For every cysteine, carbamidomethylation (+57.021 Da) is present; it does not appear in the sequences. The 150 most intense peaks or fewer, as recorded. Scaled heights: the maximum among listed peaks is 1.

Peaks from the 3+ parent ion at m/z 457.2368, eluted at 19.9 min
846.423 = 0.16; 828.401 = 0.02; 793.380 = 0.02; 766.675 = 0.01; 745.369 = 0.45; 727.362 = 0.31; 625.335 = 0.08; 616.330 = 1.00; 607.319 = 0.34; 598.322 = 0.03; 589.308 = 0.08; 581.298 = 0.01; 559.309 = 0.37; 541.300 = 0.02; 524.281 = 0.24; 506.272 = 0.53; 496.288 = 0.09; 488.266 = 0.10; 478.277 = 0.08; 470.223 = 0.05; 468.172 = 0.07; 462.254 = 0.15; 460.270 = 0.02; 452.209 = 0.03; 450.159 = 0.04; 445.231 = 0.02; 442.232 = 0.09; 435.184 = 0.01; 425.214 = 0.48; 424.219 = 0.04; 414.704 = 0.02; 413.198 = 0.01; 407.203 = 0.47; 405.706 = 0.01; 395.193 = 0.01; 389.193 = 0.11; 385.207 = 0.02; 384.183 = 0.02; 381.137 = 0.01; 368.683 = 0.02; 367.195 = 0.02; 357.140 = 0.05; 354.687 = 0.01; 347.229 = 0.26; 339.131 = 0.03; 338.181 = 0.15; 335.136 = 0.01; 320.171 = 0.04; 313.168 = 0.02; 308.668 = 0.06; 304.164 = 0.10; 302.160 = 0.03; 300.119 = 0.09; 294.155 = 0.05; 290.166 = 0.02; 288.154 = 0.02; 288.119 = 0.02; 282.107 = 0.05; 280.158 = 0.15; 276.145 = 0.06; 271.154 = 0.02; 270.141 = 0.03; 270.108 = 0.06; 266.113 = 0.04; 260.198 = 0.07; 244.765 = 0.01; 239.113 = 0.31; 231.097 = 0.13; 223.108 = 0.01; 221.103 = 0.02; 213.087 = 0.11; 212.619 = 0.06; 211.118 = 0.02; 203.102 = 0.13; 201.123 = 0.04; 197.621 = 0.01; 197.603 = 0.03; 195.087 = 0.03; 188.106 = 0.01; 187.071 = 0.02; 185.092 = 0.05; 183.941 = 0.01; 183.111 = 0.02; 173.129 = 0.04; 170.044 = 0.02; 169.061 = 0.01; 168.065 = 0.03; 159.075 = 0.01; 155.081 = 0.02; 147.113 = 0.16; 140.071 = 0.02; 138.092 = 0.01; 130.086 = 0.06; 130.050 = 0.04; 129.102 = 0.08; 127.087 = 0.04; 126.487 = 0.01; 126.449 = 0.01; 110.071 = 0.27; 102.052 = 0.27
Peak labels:
y6	616.330
b5-H2O	506.272
b4	425.214
b4-H2O	407.203
y7	745.369
y5	559.309
b6-H2O	607.319
b2	239.113
y7-H2O	727.362
imm(H)	110.071
y3	347.229
b5	524.281
y8	846.423
y1	147.113
y5^2+	280.158
y4	462.254
b3	338.181
int(TE-CO)	203.102
int(TE)	231.097
int(PD)	213.087
b6-H2O^2+	304.164
int(PDS)	300.119
a5	496.288
b6	625.335
y1-H2O	129.102
y2	260.198
int(GPD)	270.108
y6^2+	308.668
y1-NH3	130.086
int(PDS-H2O)	282.107
int(GPDS)	357.140
int(PD-CO)	185.092
int(GP-CO)	127.087
b3-H2O	320.171
int(TV-CO)	173.129
int(TV)	201.123
y6-H2O	598.322
y5-H2O	541.300
int(GP)	155.081
y4-NH3	445.231
int(TEG)	288.119
y8-H2O	828.401
b2-H2O	221.103
b7-H2O^2+	368.683
int(TV-H2O)	183.111
int(EG)	187.071
int(TVS)	288.154
y8-H2O^2+	414.704
y5-H2O^2+	271.154
a2	211.118
b8-H2O	793.380
b6^2+	313.168
int(EG-H2O)	169.061
int(EG-CO)	159.075
ID: HTVSVTEGPDSLK
Assignment confidence: very strong
Cleavages seen: 11 of 12 | Peptide ends: one end was not made by the enzyme | Order not fixed by the main ion series: H1-T2

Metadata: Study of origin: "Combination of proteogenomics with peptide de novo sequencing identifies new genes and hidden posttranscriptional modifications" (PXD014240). Organism of origin: Sordaria macrospora. Sample conditions: strain: R19027 (wild type); genotype: wild type; genome: PRJNA391581; material: mycelium; time: 7 days; medium: BMM liquid medium; method: trypsin digestion, pH 8. The proteins were cleaved with trypsin.